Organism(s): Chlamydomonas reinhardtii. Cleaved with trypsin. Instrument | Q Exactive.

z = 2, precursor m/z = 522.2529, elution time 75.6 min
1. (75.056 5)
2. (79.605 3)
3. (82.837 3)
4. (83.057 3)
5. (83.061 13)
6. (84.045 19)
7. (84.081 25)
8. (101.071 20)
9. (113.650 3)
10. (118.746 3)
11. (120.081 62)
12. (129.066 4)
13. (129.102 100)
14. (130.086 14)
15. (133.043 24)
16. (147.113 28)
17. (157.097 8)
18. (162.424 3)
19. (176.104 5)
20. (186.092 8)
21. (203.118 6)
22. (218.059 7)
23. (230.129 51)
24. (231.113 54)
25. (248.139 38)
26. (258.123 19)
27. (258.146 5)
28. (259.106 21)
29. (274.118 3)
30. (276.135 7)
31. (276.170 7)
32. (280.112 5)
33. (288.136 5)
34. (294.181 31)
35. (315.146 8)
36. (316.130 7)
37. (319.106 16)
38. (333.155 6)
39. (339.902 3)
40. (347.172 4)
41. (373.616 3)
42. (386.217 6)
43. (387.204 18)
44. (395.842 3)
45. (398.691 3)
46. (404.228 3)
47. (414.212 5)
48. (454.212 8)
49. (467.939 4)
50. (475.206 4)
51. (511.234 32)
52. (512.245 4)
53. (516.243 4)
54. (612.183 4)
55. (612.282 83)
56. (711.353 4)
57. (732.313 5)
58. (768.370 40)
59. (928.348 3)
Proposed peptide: QFGVTGC[Carbamidomethyl]FK (high, 99%)
Modified residues: carbamidomethylation on C7; Formula: C47H70N12O13S; Mass error: +0.6 ppm; Intensity explained: 74%; Backbone bonds with an ion: 7 of 8; Order taken from the database: Q1-F2
What each peak is: Imm-Q-NH3 84.045; Imm-K-NH3 84.081; a(1)+ 101.071; Imm-F 120.081; y(1)-H2O+ 129.102; y(1)-NH3+ 130.086; Imm-C(cam) 133.043; y(1)+ 147.113; internal GV 157.097; internal GC[Carbamidomethyl] 218.059; a(2)+ 248.139; b(2)-H2O+ 258.123; internal GVT 258.146; b(2)-NH3+ 259.106; b(2)+ 276.135; y(2)-H2O+ 276.170; y(2)+ 294.181; b(3)-H2O+ 315.146; b(3)-NH3+ 316.130; internal TGC[Carbamidomethyl] 319.106; b(3)+ 333.155; y(6)-H2O++ 347.172; b(4)-H2O+ 414.212; y(3)+ 454.212; y(4)+ 511.234; b(5)-NH3+ 516.243; y(5)+ 612.282; y(6)+ 711.353; b(7)-H2O+ 732.313; y(7)+ 768.370